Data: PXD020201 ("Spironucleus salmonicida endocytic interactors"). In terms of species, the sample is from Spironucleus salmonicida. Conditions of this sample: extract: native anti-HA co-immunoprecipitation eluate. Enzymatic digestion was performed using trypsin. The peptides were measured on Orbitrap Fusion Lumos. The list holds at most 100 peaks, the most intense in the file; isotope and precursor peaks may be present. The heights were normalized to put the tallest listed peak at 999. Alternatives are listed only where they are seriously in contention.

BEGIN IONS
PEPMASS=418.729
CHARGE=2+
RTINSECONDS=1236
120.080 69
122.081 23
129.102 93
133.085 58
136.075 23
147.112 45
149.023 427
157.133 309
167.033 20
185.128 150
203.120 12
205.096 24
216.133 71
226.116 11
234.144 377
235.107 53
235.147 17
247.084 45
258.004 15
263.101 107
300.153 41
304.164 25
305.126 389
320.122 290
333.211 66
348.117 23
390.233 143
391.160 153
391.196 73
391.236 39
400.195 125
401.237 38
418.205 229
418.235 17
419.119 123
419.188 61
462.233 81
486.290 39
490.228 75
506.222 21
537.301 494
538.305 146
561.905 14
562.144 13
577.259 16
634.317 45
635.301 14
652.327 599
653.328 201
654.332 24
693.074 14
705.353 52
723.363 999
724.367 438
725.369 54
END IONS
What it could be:
* IADFGVSK (high)
Theoretical neutral mass: 835.4440 Da; Order taken from the database: none
What each peak is: 120.080 (imm(F)) | 129.102 (y1-18) | 147.112 (y1) | 157.133 (a2) | 185.128 (b2) | 205.096 (internal FG) | 216.133 (y2-18) | 234.144 (y2) | 235.107 (internal DF-28) | 235.147 (y2+i) | 263.101 (internal DF) | 300.153 (b3) | 304.164 (internal FGV) | 320.122 (internal DFG) | 333.211 (y3) | 390.233 (y4) | 391.160 (internal ADFG) | 391.196 (internal FGVS) | 391.236 (y4+i) | 419.188 (internal DFGV) | 537.301 (y5) | 538.305 (y5+i) | 634.317 (y6-18) | 635.301 (y6-17) | 652.327 (y6) | 653.328 (y6+i) | 654.332 (y6+2i) | 705.353 (y7-18) | 723.363 (y7) | 724.367 (y7+i) | 725.369 (y7+2i)